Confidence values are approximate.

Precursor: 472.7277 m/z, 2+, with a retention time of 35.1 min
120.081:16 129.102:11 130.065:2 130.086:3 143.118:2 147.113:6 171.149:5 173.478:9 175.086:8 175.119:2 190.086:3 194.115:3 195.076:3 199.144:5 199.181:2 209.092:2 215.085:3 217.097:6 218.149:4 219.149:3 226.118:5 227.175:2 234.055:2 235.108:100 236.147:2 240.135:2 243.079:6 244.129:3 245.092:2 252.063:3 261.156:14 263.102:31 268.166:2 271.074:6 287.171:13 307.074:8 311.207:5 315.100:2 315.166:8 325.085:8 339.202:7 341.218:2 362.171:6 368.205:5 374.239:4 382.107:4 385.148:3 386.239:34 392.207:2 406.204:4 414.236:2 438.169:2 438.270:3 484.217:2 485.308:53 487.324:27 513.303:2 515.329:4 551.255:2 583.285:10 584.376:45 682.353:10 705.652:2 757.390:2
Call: DFVVVS(+79.97)AK
Confidence: 99%
Mods: phosphorylation on S6; Mass error: -0.8 ppm; Intensity explained: 64%; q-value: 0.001; Protein match: ATP-dependent RNA helicase CshA (K1I37_06765, T0D134); Location: 199-206; Species: Alicyclobacillus acidoterrestris; Neutral mass: 943.441 Da
Assigned peaks: y1 = 147.113, y2 = 218.149, y3 = 385.148, y4 = 484.217, y5 = 583.285, y6 = 682.353, b2 = 263.102, b3 = 362.171, y1-H2O = 129.102, y1-NH3 = 130.086, y3-H3PO4 = 287.171, y4-H3PO4 = 386.239, y5-H3PO4 = 485.308, y6-H3PO4 = 584.376, b2-H2O = 245.092, a2 = 235.108, int. VV-CO = 171.149, int. VV = 199.144, imm(F) = 120.081

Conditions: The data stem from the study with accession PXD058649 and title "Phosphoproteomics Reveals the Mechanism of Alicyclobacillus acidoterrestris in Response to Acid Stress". The origin of the sample is Alicyclobacillus acidoterrestris. Recorded for this sample: material: cells; medium: AAM medium. Digested with trypsin. Peptides were fragmented with HCD and the spectra were recorded on Q Exactive HF.